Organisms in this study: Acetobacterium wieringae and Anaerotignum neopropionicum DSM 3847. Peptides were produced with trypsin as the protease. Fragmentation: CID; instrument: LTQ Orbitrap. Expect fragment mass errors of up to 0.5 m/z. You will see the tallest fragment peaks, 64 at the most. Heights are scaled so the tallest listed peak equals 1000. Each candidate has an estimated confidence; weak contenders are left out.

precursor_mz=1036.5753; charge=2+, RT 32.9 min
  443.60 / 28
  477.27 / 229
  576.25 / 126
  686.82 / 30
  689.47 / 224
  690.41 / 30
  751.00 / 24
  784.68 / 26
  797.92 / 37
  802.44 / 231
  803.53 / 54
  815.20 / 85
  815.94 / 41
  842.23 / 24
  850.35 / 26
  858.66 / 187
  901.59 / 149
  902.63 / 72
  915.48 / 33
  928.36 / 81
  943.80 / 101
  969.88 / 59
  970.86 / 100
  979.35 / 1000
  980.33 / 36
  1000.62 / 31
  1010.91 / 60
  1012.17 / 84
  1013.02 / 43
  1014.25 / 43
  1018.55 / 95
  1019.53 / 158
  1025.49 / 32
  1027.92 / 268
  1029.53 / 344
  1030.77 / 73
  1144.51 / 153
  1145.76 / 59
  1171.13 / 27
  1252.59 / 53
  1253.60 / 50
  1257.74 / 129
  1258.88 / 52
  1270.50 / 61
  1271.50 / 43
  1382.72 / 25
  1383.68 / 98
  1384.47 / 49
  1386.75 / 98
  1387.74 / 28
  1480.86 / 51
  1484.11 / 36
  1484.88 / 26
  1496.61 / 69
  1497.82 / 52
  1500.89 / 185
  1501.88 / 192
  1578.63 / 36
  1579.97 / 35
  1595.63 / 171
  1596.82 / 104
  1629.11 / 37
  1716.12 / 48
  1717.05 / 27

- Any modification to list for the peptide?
  No, nothing to report.

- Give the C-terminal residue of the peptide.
  Arginine, symbol R.

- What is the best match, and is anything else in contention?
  {"DAGLSKNELDKVILVGGSTR": "99%"}

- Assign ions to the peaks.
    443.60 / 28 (n/a)
  477.27 / 229 (y5+)
  576.25 / 126 (y6+)
  686.82 / 30 (n/a)
  689.47 / 224 (y7+)
  690.41 / 30 (y7+ isotope)
  751.00 / 24 (y14++)
  784.68 / 26 (n/a)
  797.92 / 37 (n/a)
  802.44 / 231 (y8+)
  803.53 / 54 (y8+ isotope)
  815.20 / 85 (b8+ or y15++)
  815.94 / 41 (n/a)
  842.23 / 24 (n/a)
  850.35 / 26 (n/a)
  858.66 / 187 (y16++)
  901.59 / 149 (y9+)
  902.63 / 72 (y9+ isotope)
  915.48 / 33 (n/a)
  928.36 / 81 (b9+)
  943.80 / 101 (y18++)
  969.88 / 59 (n/a)
  970.86 / 100 (n/a)
  979.35 / 1000 (y19++)
  980.33 / 36 (n/a)
  1000.62 / 31 (n/a)
  1010.91 / 60 (n/a)
  1012.17 / 84 (n/a)
  1013.02 / 43 (n/a)
  1014.25 / 43 (n/a)
  1018.55 / 95 (n/a)
  1019.53 / 158 (n/a)
  1025.49 / 32 (b10-H2O+)
  1027.92 / 268 (n/a)
  1029.53 / 344 (y10+)
  1030.77 / 73 (n/a)
  1144.51 / 153 (y11+)
  1145.76 / 59 (n/a)
  1171.13 / 27 (n/a)
  1252.59 / 53 (b12-H2O+)
  1253.60 / 50 (n/a)
  1257.74 / 129 (y12+)
  1258.88 / 52 (y12+ isotope)
  1270.50 / 61 (b12+)
  1271.50 / 43 (b12+ isotope)
  1382.72 / 25 (n/a)
  1383.68 / 98 (b13+)
  1384.47 / 49 (n/a)
  1386.75 / 98 (y13+)
  1387.74 / 28 (y13+ isotope)
  1480.86 / 51 (n/a)
  1484.11 / 36 (n/a)
  1484.88 / 26 (n/a)
  1496.61 / 69 (b14+)
  1497.82 / 52 (n/a)
  1500.89 / 185 (y14+)
  1501.88 / 192 (y14+ isotope)
  1578.63 / 36 (n/a)
  1579.97 / 35 (n/a)
  1595.63 / 171 (b15+)
  1596.82 / 104 (b15+ isotope)
  1629.11 / 37 (n/a)
  1716.12 / 48 (n/a)
  1717.05 / 27 (n/a)

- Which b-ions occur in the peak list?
  b9, b12, b13, b14 and b15.

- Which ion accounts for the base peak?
  m/z 979.35 corresponds to y19++, i.e. the last 19 residues (AGLSKNELDKVILVGGSTR), charge 2+.